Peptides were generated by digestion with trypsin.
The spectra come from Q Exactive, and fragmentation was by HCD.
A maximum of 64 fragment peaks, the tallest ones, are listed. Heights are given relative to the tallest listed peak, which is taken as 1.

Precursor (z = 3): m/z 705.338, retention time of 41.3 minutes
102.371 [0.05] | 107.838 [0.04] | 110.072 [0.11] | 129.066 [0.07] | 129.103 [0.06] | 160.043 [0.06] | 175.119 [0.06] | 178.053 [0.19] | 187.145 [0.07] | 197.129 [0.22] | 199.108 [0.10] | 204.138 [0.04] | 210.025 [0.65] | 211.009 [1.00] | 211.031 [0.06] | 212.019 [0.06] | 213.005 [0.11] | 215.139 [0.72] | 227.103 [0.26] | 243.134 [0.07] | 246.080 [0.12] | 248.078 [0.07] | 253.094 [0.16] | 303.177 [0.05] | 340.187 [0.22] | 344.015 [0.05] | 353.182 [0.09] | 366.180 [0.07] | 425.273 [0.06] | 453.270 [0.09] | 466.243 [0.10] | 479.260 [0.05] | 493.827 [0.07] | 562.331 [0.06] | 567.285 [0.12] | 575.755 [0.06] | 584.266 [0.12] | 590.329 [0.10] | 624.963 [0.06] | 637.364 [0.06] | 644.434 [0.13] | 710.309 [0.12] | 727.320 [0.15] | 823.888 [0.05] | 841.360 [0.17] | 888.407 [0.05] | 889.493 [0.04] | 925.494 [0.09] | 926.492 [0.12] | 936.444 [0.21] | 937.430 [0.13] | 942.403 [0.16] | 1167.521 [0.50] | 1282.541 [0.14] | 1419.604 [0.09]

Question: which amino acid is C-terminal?
Arginine, symbol R.

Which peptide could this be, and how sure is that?
* EIPEIIHDPQTNC(cam)TYQR, 99%

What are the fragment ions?
y1 175.119, y2 303.177, y3 466.243, y4 567.285, y5 727.320, y6 841.360, y7 942.403, y9 1167.521, y9(2+) 584.266, y10 1282.541, y11 1419.604, y11(2+) 710.309, y15(2+) 936.444, b2 243.134, b3 340.187, y9-17(2+) 575.755, a2 215.139, internal IHD 366.180, internal IPEI 453.270, internal IIHD 479.260, internal PEIIH 590.329, imm(H) 110.072

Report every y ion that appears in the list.
y1, y2, y3, y4, y5, y6, y7, y9, y10, y11 and y15.

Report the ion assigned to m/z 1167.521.
m/z 1167.521 is labelled y9, which refers to the last 9 residues (PQTNCTYQR), charge 1+.

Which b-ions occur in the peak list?
b2 and b3.